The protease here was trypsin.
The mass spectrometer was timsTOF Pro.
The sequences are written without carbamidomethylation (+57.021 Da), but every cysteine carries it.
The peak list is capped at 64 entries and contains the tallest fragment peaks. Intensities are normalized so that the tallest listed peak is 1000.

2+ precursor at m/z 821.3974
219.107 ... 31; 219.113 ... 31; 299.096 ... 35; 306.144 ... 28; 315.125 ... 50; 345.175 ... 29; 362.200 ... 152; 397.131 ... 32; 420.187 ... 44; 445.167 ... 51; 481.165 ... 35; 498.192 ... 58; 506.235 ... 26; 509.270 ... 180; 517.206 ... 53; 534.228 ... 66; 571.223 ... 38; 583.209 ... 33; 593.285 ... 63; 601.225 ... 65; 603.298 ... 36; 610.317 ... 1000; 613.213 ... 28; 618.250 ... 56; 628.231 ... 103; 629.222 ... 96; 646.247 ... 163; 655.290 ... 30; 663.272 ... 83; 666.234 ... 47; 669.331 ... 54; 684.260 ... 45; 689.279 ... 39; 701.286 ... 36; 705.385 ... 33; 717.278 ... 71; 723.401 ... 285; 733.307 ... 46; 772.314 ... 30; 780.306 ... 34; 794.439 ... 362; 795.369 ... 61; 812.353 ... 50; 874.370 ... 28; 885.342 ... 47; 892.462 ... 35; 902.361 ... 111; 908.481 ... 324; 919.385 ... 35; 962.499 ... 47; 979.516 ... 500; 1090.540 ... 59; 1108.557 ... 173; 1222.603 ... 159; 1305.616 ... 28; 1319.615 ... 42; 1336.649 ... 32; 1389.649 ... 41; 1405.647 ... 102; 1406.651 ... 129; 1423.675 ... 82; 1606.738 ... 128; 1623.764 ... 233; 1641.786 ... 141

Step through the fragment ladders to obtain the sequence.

The 2+ precursor at m/z 821.3974 corresponds to a neutral mass of 1640.780 Da.

We read the y series from the C-terminus, starting from water plus a proton (19.018):
y? 362.200: +343.182 = an unread stretch
y? 509.270: +147.070 = F
y? 610.317: +101.047 = T
y? 723.401: +113.084 = L/I
y? 794.439: +71.038 = A
y? 908.481: +114.042 = N
y? 979.516: +71.035 = A
y? 1108.557: +129.041 = E
y? 1222.603: +114.046 = N
y? 1336.649: +114.046 = N
y? 1423.675: +87.026 = S
The gap from the last y ion to the whole peptide (MH+) is 218.11, which corresponds to possibly A + F

From the N-terminus, the b series, with one proton (1.007) as its origin:
b2 219.113: +218.106 = possibly A + F
b3 306.144: +87.031 = S
b4 420.187: +114.043 = N
b5 534.228: +114.041 = N
b6 663.272: +129.044 = E
b? 919.385: +256.113 = maybe Q + Q

Reading, N- to C-terminus: [218.106]SNNEANALTF[343.182] (unresolved stretches are given as masses). Any L could be I.

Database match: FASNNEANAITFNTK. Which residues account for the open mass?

- FA: calculated 218.106, observed 218.106
- NTK: calculated 343.186, observed 343.182
The peptide's calculated mass is 1640.779 Da.

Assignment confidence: near certain
Marked peaks:
b_2 219.113
b_3 306.144
y_3-17 345.175
y_3 362.200
b_4 420.187
internal SNNE 445.167
a_5 506.235
y_4 509.270
b_5-17 517.206
b_5 534.228
y_5-17 593.285
y_11-17(2+) 603.298
y_5 610.317
b_6-17 646.247
b_6 663.272
y_6-18 705.385
b_7-17 717.278
y_6 723.401
y_7 794.439
b_9-17 902.361
y_8 908.481
b_9 919.385
y_9-17 962.499
y_9 979.516
y_10-18 1090.540
y_10 1108.557
y_11 1222.603
y_12-17 1319.615
y_12 1336.649
y_13-17 1406.651
y_13 1423.675
precursor 1641.786